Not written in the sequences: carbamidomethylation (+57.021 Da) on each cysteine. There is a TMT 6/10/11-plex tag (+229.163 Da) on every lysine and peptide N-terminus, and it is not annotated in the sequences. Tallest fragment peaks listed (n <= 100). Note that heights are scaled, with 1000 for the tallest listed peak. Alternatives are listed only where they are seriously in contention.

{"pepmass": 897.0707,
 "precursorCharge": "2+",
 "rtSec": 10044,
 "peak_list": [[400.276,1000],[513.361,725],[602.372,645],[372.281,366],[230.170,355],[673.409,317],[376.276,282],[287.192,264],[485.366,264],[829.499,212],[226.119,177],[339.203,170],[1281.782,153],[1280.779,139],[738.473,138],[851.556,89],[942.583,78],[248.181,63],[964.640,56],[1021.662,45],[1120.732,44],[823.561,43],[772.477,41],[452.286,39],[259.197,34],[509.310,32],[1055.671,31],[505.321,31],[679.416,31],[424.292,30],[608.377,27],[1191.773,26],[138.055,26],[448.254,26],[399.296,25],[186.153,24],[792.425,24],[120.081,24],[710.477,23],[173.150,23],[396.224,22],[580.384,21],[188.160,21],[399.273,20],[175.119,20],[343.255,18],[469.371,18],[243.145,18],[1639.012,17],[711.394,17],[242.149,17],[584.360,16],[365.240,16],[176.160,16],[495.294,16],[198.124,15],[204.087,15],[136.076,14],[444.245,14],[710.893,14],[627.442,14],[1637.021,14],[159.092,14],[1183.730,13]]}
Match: GLLPQLLGVAPEK (65%) / GLIPQLIGVAPEK (30%)
Interpreted peaks for the first candidate:
| m/z | ion |
|---|---|
| 198.124 | PQ-CO internal |
| 226.119 | PQ internal |
| 230.170 | whole tag |
| 242.149 | QL internal |
| 259.197 | a1 |
| 287.192 | b1 |
| 339.203 | LPQ internal |
| 372.281 | a2 |
| 376.276 | y1 |
| 400.276 | b2 |
| 452.286 | LLPQ internal |
| 485.366 | a3 |
| 505.321 | y2 |
| 509.310 | PQLLG internal |
| 513.361 | b3 |
| 584.360 | y3-H2O |
| 602.372 | y3 |
| 608.377 | PQLLGV internal |
| 673.409 | y4 |
| 710.477 | a5 |
| 738.473 | b5 |
| 772.477 | y5 |
| 823.561 | a6 |
| 829.499 | y6 |
| 851.556 | b6 |
| 942.583 | y7 |
| 964.640 | b7 |
| 1021.662 | b8 |
| 1055.671 | y8 |
| 1120.732 | b9 |
| 1183.730 | y9 |
| 1191.773 | b10 |
| 1280.779 | y10 |
| 1281.782 | y10 isotope |

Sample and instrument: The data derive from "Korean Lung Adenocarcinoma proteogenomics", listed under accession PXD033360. The sample was taken from Homo sapiens. Recorded for this sample: material: lung tissue; clinical group: never-smoker lung adenocarcinoma without EGFR or ALK alteration; extract: tryptic peptides, high-pH reversed-phase fraction, global proteome; fraction: 1. Protein cleavage by trypsin. Instrument: Q Exactive (fragmentation by HCD).